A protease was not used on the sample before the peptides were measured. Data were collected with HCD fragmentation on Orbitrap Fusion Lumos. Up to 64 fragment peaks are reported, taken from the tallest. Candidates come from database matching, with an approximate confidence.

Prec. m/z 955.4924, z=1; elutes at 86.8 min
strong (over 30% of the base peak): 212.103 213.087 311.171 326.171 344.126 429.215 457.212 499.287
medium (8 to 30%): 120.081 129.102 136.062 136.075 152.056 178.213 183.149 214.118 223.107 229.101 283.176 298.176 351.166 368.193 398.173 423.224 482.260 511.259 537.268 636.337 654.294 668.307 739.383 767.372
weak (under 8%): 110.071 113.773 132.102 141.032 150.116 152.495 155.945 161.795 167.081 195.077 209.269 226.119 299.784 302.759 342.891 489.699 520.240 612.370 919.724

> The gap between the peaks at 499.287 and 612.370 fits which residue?
For a gap of 113.083, the match is leucine or isoleucine (L/I), with residue mass 113.084.

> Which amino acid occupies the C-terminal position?
L/I, leucine or isoleucine.

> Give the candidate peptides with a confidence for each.
1) MPDLPNVGL (firm)

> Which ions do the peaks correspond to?
ion	m/z
y1	132.10
b2	229.10
internal PNV	311.17
internal PDL	326.17
b3	344.13
internal PNVG	368.19
internal PDLP	423.22
a4	429.22
b4	457.21
y5-NH3	482.26
y5	499.29
internal PDLPN	537.27
y6	612.37
internal PDLPNV	636.34
b6	668.31
a7	739.38
b7	767.37

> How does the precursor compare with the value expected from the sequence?
Error in ppm: +0.7 (calculated m/z 955.4917).

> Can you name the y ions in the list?
y1, y5 and y6.

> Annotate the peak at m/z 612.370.
m/z 612.370 corresponds to y6, i.e. the last 6 residues (LPNVGL), charge 1+.